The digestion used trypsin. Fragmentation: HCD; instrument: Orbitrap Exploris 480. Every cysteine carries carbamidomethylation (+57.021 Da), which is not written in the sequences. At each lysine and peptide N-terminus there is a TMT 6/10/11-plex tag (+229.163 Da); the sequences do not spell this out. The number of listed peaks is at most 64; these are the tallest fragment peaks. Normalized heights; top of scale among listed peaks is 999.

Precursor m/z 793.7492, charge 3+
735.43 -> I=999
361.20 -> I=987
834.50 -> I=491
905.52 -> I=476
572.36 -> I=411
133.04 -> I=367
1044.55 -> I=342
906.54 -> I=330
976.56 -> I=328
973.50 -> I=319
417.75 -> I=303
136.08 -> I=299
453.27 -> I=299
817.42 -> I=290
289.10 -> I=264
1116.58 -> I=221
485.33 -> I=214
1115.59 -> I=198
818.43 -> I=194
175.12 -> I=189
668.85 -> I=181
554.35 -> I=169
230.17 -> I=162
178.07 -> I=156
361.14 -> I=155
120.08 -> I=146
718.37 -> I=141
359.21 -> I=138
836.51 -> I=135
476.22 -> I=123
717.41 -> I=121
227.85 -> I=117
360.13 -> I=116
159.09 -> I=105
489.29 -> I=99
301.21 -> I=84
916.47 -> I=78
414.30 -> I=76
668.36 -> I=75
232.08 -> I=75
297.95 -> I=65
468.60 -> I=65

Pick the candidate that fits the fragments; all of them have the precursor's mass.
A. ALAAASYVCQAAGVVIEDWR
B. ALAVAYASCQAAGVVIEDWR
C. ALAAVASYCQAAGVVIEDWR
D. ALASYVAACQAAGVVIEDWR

D, peptide ALASYVAACQAAGVVIEDWR. Counting the matched b and y ions gives 11 for A, 11 for B, 11 for C and 15 for D.

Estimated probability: 99%
Labelled peaks:
* 735.43 = b5
* 361.20 = y2
* 834.50 = b6
* 905.52 = b7
* 572.36 = b4
* 133.04 = immonium C(cam)
* 1044.55 = y9
* 976.56 = b8
* 973.50 = y8
* 136.08 = immonium Y
* 817.42 = y6
* 289.10 = internal CQ
* 1116.58 = y10 isotope
* 485.33 = b3
* 1115.59 = y10
* 175.12 = y1
* 554.35 = b4-18
* 230.17 = intact tag
* 476.22 = y3
* 717.41 = b5-18
* 360.13 = internal ACQ
* 159.09 = immonium W
* 301.21 = b1
* 414.30 = b2
* 232.08 = internal AC